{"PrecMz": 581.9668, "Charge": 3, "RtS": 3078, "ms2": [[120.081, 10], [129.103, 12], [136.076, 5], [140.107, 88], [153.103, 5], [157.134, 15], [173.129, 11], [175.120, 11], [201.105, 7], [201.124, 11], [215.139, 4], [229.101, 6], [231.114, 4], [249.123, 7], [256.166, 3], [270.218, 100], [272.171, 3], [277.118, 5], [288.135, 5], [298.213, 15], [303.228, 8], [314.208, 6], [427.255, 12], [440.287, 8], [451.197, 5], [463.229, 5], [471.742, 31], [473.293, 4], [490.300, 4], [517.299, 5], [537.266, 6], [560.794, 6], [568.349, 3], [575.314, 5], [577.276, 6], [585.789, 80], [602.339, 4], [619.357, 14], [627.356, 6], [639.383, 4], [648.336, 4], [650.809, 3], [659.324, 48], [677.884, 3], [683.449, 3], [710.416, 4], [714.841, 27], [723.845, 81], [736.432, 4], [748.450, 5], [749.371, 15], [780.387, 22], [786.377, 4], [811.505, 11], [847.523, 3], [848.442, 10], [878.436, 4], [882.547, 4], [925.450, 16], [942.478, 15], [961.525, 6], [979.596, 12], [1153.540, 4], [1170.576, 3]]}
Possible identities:
1. K(prop)IEFPMPNEEARAR: probable, 90%
Cleavages seen: 9 of 13; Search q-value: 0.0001; Precursor neutral mass: 1742.879 Da; Stretches of unproven order: P7-E9, A11-A13
Fragment matches: 120.081 is F immonium; 157.134 is a1+; 175.120 is y1+; 201.105 is int. PM-CO; 229.101 is int. PM; 249.123 is int. EF-CO; 270.218 is a2+; 277.118 is int. EF; 298.213 is b2+; 427.255 is b3+; 463.229 is y8-NH3++; 471.742 is y8++; 473.293 is y4+; 537.266 is y9++; 577.276 is y10-NH3++; 585.789 is y10++; 602.339 is y5+; 650.809 is y11-NH3++; 659.324 is y11++; 714.841 is y12-H2O++; 723.845 is y12++; 780.387 is y13++; 925.450 is y8-NH3+; 942.478 is y8+; 1153.540 is y10-NH3+; 1170.576 is y10+

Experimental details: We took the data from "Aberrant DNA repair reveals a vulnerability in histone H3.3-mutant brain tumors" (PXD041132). In terms of species, the sample is from Homo sapiens. Sample details: strain: U2OS; material: cells (histone gel bands from total extract). Digestion: trypsin. The peptide ions were fragmented by HCD; the mass spectrometer was Q Exactive HF.